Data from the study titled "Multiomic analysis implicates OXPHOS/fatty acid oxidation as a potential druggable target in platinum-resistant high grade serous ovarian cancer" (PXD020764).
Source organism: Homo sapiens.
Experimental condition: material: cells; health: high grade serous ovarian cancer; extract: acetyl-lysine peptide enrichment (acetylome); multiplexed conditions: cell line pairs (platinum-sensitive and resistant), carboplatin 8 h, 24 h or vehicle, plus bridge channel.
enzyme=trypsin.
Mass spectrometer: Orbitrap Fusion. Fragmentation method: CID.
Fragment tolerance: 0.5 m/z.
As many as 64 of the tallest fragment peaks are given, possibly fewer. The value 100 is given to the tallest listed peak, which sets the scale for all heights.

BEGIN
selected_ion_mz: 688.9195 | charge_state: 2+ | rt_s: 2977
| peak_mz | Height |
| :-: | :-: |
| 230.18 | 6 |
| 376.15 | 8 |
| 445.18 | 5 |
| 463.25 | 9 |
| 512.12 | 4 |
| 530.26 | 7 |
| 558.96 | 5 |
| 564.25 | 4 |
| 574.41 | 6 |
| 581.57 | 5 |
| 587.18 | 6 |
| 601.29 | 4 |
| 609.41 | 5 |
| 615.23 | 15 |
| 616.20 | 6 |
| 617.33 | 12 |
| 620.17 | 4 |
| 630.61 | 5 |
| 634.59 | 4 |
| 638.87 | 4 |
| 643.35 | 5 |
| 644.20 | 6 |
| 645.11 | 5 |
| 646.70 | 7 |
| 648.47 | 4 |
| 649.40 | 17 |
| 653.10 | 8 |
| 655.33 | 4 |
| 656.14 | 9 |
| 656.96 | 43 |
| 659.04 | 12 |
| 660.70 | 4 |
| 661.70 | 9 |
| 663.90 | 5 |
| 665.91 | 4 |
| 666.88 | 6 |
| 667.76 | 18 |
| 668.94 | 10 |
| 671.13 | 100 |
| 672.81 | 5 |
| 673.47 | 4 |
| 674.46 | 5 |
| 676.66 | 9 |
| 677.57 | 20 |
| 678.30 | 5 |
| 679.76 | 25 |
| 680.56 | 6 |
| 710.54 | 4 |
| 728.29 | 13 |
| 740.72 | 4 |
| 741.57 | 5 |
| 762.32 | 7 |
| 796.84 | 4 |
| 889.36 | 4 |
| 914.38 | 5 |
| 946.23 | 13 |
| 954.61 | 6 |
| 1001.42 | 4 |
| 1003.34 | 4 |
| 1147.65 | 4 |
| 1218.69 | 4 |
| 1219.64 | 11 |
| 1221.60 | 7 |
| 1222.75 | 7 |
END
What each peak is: 376.15 -> y1; 463.25 -> y2; 615.23 -> b4; 616.20 -> b4 13C; 649.40 -> y3; 679.76 -> precursor-H2O²⁺; 728.29 -> b5; 762.32 -> y4; 914.38 -> b6; 1001.42 -> b7
Assignment: (+229.16)-GSAK(+42.01)IWSK(+229.16)
Confidence in the match: 99%
Molecular formula: C58[13C]8H107N13[15N]2O16; Calculated monoisotopic mass: 1375.8229 Da; Intensity explained: 19%; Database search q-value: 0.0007; Source protein: COP9 signalosome complex subunit 7a (COPS7A, Q9UBW8); Protein's organism: Homo sapiens